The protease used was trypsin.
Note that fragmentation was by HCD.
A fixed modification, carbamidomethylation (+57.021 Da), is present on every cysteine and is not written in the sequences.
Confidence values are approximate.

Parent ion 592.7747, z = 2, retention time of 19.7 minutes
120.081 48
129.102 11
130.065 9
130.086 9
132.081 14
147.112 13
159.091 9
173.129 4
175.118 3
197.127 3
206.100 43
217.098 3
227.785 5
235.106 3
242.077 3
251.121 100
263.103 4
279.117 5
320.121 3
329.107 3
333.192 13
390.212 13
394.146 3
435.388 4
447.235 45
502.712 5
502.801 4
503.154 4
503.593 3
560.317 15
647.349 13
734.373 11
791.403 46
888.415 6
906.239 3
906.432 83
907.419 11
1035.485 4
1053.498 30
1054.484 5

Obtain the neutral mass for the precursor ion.
1183.535 Da, the result of (m/z minus 1.00728) times 2.

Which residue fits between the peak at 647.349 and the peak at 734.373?
The spacing comes out at 87.024. That corresponds to serine (S), residue mass 87.032.

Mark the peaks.
147.112,y1
333.192,y2
390.212,y3
447.235,y4
560.317,y5
647.349,y6
734.373,y7
791.403,y8
906.432,y9
1053.498,y10
279.117,b2
394.146,b3
129.102,y1-H2O
130.086,y1-NH3
888.415,y9-H2O
1035.485,y10-H2O
251.121,a2
235.106,internal-FD-CO
263.103,internal-FD
320.121,internal-FDG
120.081,Imm-F
159.091,Imm-W

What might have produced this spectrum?
MFDGSSIGGWK - secure, 99%

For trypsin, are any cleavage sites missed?
Missed cleavages: none.

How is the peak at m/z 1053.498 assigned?
At m/z 1053.498 the ion is y10, which denotes the last 10 residues (FDGSSIGGWK), charge 1+.

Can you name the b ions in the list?
b2 and b3.

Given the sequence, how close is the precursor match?
Referenced to the computed m/z of 592.7739, the error is +1.4 ppm.